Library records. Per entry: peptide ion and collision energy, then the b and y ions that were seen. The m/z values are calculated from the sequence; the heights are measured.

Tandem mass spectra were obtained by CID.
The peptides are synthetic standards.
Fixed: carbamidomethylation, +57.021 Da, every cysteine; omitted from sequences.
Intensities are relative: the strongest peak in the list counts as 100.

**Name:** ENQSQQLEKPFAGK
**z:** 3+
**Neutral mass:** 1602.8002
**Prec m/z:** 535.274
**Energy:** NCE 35
204.134: 0.8 <y2>
244.093: 2.7 <b2>
260.150: 2.0 <y5^2>
275.171: 1.1 <y3>
324.197: 17.1 <y6^2>
372.151: 2.0 <b3>
388.719: 12.8 <y7^2>
422.240: 1.0 <y4>
445.261: 21.4 <y8^2>
459.183: 0.8 <b4>
519.293: 22.8 <y5>
573.319: 39.0 <y10^2>
587.242: 0.7 <b5>
591.791: 0.4 <b10^2>
616.835: 100.0 <y11^2>
647.388: 1.5 <y6>
665.325: 0.7 <b11^2>
680.865: 22.6 <y12^2>
700.844: 0.3 <b12^2>
715.301: 0.7 <b6>
729.355: 1.1 <b13^2>
737.886: 1.8 <y13^2>
776.430: 2.1 <y7>
828.385: 0.2 <b7>
889.514: 0.6 <y8>
957.427: 0.4 <b8>
1017.573: 0.2 <y9>
1145.631: 0.1 <y10>
1329.643: 0.1 <b11>

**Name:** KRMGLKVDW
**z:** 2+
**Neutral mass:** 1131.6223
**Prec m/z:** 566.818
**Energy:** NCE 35
205.097: 9.8 <y1>
237.136: 1.0 <b4^2>
274.147: 2.1 <y4^2>
285.203: 4.4 <b2>
320.124: 10.7 <y2>
330.689: 0.7 <y5^2>
357.726: 4.7 <b6^2>
359.200: 0.7 <y6^2>
407.260: 10.9 <b7^2>
416.244: 2.1 <b3>
419.193: 2.8 <y3>
424.720: 1.7 <y7^2>
464.773: 100.0 <b8^2>
473.265: 2.3 <b4>
502.771: 7.7 <y8^2>
547.287: 4.5 <y4>
586.349: 5.9 <b5>
660.372: 0.7 <y5>
714.444: 15.2 <b6>
717.393: 0.8 <y6>
813.513: 16.8 <b7>
848.433: 2.1 <y7>
928.540: 9.0 <b8>
1004.535: 2.2 <y8>

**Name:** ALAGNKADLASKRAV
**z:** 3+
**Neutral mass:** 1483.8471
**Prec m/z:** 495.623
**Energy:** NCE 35
173.116: 0.3 <y3^2>
185.128: 11.9 <b2>
189.123: 0.2 <y2>
237.163: 0.4 <y4^2>
256.166: 1.6 <b3>
280.679: 5.5 <y5^2>
313.187: 0.2 <b4>
316.198: 5.9 <y6^2>
345.224: 2.8 <y3>
371.198: 1.8 <b8^2>
372.740: 74.0 <y7^2>
427.230: 0.9 <b5>
430.253: 1.4 <y8^2>
465.772: 6.8 <y9^2>
473.319: 8.6 <y4>
529.819: 4.1 <y10^2>
555.325: 0.8 <b6>
560.352: 16.2 <y5>
586.841: 6.5 <y11^2>
615.352: 45.3 <y12^2>
626.362: 1.3 <b7>
631.389: 8.1 <y6>
648.873: 0.8 <b13^2>
650.870: 100.0 <y13^2>
684.391: 5.6 <b14^2>
707.412: 6.4 <y14^2>
741.389: 30.5 <b8>
744.473: 3.3 <y7>
854.473: 3.0 <b9>
859.500: 0.8 <y8>
925.510: 1.8 <b10>
930.537: 1.3 <y9>
1012.542: 0.2 <b11>

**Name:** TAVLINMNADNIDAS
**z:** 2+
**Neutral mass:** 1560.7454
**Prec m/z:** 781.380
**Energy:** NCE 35
272.160: 12.8 <b3>
292.114: 13.8 <y3>
385.245: 22.6 <b4>
405.198: 5.9 <y4>
498.329: 77.7 <b5>
519.241: 4.8 <y5>
612.372: 19.4 <b6>
634.268: 32.3 <y6>
705.305: 14.5 <y7>
743.412: 40.5 <b7>
819.348: 29.7 <y8>
857.455: 12.4 <b8>
928.492: 17.9 <b9>
950.388: 18.9 <y9>
1043.519: 17.9 <b10>
1064.431: 100.0 <y10>
1157.562: 27.1 <b11>
1177.515: 11.6 <y11>
1270.646: 51.2 <b12>
1290.599: 13.8 <y12>
1385.673: 20.8 <b13>
1456.710: 0.6 <b14>

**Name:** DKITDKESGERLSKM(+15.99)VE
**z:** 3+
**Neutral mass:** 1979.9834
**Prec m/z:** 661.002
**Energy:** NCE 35
244.129: 13.9 <b2>
247.129: 8.3 <y2>
287.148: 0.4 <b5^2>
305.149: 0.7 <y5^2>
351.195: 1.9 <b6^2>
357.213: 25.4 <b3>
394.164: 4.8 <y3>
415.716: 5.0 <b7^2>
439.742: 2.0 <y7^2>
458.261: 10.2 <b4>
459.232: 3.4 <b8^2>
504.263: 3.7 <y8^2>
522.259: 10.1 <y4>
552.264: 28.5 <b10^2>
573.288: 100.0 <b5>
576.290: 25.1 <y10^2>
630.315: 11.5 <b11^2>
640.811: 50.8 <y11^2>
686.857: 4.4 <b12^2>
701.383: 6.9 <b6>
704.859: 60.6 <y12^2>
722.375: 2.8 <y6>
730.373: 17.4 <b13^2>
762.372: 17.9 <y13^2>
794.420: 58.9 <b14^2>
812.896: 69.8 <y14^2>
830.425: 18.5 <b7>
867.938: 13.4 <b15^2>
869.438: 98.1 <y15^2>
878.476: 3.2 <y7>
917.457: 21.1 <b8>
917.472: 21.1 <b16^2>
933.485: 1.8 <y16^2>
974.479: 4.2 <b9>
1007.519: 1.2 <y8>
1064.541: 1.5 <y9>
1103.521: 13.1 <b10>
1151.573: 3.6 <y10>
1259.623: 0.4 <b11>
1280.615: 0.8 <y11>
1372.707: 0.1 <b12>
1459.739: 0.1 <b13>

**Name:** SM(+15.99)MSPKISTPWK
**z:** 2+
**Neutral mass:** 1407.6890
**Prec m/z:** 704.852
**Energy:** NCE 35
235.075: 14.9 <b2>
333.192: 11.0 <y2>
339.651: 2.6 <b6^2>
366.115: 12.3 <b3>
366.208: 12.3 <y6^2>
396.193: 2.3 <b7^2>
430.245: 68.0 <y3>
430.255: 68.0 <y7^2>
439.709: 1.2 <b8^2>
453.147: 15.7 <b4>
478.782: 9.2 <y8^2>
490.233: 2.9 <b9^2>
522.298: 15.6 <y9^2>
531.293: 16.5 <y4>
538.759: 2.1 <b10^2>
550.200: 5.7 <b5>
587.818: 26.7 <y10^2>
618.325: 35.3 <y5>
661.336: 36.2 <y11^2>
678.295: 11.0 <b6>
731.409: 17.1 <y6>
791.379: 22.4 <b7>
859.504: 6.3 <y7>
878.411: 10.4 <b8>
956.556: 100.0 <y8>
979.459: 43.3 <b9>
1043.588: 44.4 <y9>
1076.511: 2.9 <b10>
1174.629: 38.4 <y10>
1262.591: 22.2 <b11>